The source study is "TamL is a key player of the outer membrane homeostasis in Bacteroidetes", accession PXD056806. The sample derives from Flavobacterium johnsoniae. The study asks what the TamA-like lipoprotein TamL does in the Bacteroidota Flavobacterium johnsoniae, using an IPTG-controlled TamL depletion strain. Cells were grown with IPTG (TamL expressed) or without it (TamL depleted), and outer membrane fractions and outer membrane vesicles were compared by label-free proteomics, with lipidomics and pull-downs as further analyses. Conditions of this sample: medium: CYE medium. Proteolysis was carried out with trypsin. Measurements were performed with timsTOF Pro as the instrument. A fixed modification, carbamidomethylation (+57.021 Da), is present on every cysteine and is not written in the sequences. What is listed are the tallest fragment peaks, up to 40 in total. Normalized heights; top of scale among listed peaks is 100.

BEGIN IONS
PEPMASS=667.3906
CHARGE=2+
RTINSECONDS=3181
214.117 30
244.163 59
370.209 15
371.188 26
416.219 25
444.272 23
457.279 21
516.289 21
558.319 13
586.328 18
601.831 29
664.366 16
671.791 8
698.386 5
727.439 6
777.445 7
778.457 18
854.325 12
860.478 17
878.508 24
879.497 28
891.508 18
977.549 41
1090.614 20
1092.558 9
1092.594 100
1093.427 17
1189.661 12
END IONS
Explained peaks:
244.163 → y2
664.366 → y6
777.445 → y7
878.508 → y8
1092.594 → y10
727.439 → b7
977.549 → b9
1090.614 → b10
860.478 → y8-H2O
601.831 → y11-H2O^2+
Possible peptides:
- LKN(+0.98)VTLGYSLPK, probability 95%
Chemical formula: C62H104N14O18; Explained intensity: 50%; Bond coverage: 7 of 11; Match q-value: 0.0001